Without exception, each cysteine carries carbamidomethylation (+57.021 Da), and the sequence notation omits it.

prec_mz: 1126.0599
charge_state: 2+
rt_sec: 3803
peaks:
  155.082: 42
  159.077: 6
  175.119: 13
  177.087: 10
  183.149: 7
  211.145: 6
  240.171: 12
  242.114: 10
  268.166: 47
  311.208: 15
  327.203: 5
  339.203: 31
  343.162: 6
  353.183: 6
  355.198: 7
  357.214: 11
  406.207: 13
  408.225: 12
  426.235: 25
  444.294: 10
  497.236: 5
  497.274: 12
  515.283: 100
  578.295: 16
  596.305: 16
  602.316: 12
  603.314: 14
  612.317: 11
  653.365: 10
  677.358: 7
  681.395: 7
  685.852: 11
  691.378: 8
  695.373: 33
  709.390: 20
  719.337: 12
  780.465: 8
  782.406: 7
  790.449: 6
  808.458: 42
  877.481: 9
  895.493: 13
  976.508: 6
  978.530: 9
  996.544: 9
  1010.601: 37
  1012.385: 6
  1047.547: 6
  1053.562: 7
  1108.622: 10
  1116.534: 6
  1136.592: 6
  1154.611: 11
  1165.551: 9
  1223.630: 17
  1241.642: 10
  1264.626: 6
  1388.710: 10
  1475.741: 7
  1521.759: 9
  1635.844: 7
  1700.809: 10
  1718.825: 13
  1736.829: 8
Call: LPGPTGSVVSTGTSFSSSSPGLASA
Confidence: 99%
Mods: none | Precursor error: +1.6 ppm | Protein match: Mitochondrial antiviral-signaling protein (MAVS, Q7Z434) | Species: Homo sapiens | Peptide ends: one end was not made by the enzyme | Stretches of unproven order: L1-P2, P4-V8, P20-A23, S24-A25
Peak labels: 177.087: y2, 515.283: y6, 602.316: y7, 211.145: b2, 268.166: b3, 709.390: b8, 808.458: b9, 895.493: b10, 996.544: b11, 1053.562: b12, 1154.611: b13, 1241.642: b14, 1388.710: b15, 1475.741: b16, 1736.829: b19, 159.077: y2-H2O, 497.274: y6-H2O, 691.378: b8-H2O, 790.449: b9-H2O, 877.481: b10-H2O, 978.530: b11-H2O, 1136.592: b13-H2O, 1223.630: b14-H2O, 1718.825: b19-H2O, 183.149: a2, 240.171: a3, 681.395: a8, 780.465: a9, 155.082: internal PG, 242.114: internal SPG, 339.203: internal PGLA, 343.162: internal PTGS, 353.183: internal PGPT, 355.198: internal SPGL, 426.235: internal PGLAS, 497.236: internal PGPTGS

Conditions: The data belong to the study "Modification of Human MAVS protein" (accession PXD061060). Material from Homo sapiens was analysed. Experimental condition: strain: HEK293; material: immunoprecipitated MAVS protein gel band; genotype: MAVS overexpression (plasmid transfection); time: 24 h after transfection; extract: MAVS immunoprecipitation, in-gel trypsin digest. The proteins were cleaved with trypsin. Which instrument and fragmentation? Orbitrap Exploris 480 and HCD.